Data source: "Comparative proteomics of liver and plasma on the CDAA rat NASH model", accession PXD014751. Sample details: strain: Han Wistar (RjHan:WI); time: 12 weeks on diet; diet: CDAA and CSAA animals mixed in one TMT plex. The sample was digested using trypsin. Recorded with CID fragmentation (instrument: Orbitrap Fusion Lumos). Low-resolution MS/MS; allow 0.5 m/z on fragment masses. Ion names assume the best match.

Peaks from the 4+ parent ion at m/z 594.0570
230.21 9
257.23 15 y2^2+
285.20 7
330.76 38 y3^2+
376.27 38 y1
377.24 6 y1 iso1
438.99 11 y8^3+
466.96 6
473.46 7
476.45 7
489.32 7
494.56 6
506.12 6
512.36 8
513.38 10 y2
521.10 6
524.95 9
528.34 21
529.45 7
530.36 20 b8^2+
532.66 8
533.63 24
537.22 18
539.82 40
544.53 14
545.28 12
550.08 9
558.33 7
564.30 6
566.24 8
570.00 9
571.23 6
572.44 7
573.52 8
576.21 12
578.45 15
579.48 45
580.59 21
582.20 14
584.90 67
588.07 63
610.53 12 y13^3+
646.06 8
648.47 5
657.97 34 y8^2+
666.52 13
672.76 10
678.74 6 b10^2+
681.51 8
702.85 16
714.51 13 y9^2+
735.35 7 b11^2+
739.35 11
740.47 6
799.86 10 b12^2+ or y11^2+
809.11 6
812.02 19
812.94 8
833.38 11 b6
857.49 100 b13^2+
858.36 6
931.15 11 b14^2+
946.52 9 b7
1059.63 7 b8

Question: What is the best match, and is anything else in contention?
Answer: (tmt)-TVDAC(cam)GLIHC(cam)IEDFHK(tmt)
Assignment confidence: 99%

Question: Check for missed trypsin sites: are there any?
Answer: Missed sites: 0.

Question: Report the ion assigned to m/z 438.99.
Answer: The annotation at m/z 438.99 is y8^3+, which stands for the last 8 residues (HCIEDFHK), charge 3+.